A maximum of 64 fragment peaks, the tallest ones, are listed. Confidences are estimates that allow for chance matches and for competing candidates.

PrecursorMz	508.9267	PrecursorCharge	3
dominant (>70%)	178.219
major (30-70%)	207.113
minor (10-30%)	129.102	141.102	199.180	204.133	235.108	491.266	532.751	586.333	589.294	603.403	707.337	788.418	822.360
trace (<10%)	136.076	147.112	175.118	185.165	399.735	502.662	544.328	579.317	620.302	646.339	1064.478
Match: SFLLK[+114.0429]DSETSQR (near certain, 99%)
Calculated mass: 1523.7580 Da
Intensity explained: 37%
Backbone bonds with an ion: 8 of 11
Source protein: Serine hydroxymethyltransferase, mitochondrial (SHMT2, P34897)
Taxon: Homo sapiens
Residues the ladder does not order: S1-F2, T9-Q11
Identified fragments: 175.118 y1; 207.113 a2; 235.108 b2; 491.266 y4; 532.751 y8++; 589.294 y9++; 620.302 y5; 707.337 y6; 822.360 y7; 1064.478 y8

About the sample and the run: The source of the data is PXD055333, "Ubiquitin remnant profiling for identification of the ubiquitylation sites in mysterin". Sample organism: Homo sapiens. Enzyme used for proteolysis: trypsin. Note that the data were acquired on Orbitrap Fusion Lumos with HCD fragmentation.